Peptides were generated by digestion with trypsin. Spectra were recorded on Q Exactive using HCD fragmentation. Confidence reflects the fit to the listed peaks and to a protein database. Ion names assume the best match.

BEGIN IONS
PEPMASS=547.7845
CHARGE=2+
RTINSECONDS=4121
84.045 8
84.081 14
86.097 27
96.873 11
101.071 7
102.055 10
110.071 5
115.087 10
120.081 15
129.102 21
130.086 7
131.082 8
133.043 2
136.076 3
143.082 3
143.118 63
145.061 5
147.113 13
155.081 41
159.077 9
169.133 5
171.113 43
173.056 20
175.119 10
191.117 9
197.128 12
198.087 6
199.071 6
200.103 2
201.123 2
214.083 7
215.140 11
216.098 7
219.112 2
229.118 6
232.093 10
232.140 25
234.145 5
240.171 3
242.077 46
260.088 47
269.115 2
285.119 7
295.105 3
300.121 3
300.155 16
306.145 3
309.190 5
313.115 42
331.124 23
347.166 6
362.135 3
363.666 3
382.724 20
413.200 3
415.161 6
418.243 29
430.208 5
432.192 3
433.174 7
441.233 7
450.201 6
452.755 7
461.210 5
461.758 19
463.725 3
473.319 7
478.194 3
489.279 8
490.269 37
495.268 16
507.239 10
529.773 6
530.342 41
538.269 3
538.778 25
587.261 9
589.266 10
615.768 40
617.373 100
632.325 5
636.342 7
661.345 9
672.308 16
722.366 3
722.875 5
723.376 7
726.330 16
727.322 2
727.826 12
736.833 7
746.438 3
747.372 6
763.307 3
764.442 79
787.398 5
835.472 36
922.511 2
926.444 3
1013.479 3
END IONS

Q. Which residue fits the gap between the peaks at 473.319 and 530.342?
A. Observed 57.023, residue mass 57.021, matched to glycine (G).

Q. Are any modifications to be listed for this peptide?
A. No, none.

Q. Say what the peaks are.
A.
147.113,y1 +K
473.319,y4 +GLR
530.342,y5 +G
617.373,y6 +S
309.190,y6^2
764.442,y7 +F
382.724,y7^2
835.472,y8 +A
418.243,y8^2
922.511,y9 +S
461.758,y9^2
490.269,y10^2 +G
173.056,b2 +DG
260.088,b3 +S
331.124,b4 +A
478.194,b5 +F
129.102,y1-H2O
130.086,y1-NH3
746.438,y7-H2O
452.755,y9-H2O^2
242.077,b3-H2O
313.115,b4-H2O
145.061,a2
232.093,a3
450.201,a5
538.778,parent-H2O^2
131.082,SA-CO internal
143.118,GL-CO internal
159.077,SA internal
171.113,GL internal
191.117,AF-CO internal
198.087,GSA-H2O internal
216.098,GSA internal
219.112,AF internal
306.145,SAF internal
84.081,immonium K-NH3
86.097,immonium L/I
120.081,immonium F

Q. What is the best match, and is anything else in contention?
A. DGSAFSGGLRK 0.99

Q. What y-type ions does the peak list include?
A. y1, y4, y5, y6, y7, y8, y9 and y10.

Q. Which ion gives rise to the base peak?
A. The signal at m/z 617.373 is annotated y6: the last 6 residues (SGGLRK), charge 1+.

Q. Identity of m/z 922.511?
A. Identity of m/z 922.511: y9 - the last 9 residues (SAFSGGLRK), charge 1+.

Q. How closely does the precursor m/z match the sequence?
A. Compared with the calculated m/z (547.7831), the error amounts to +2.6 ppm.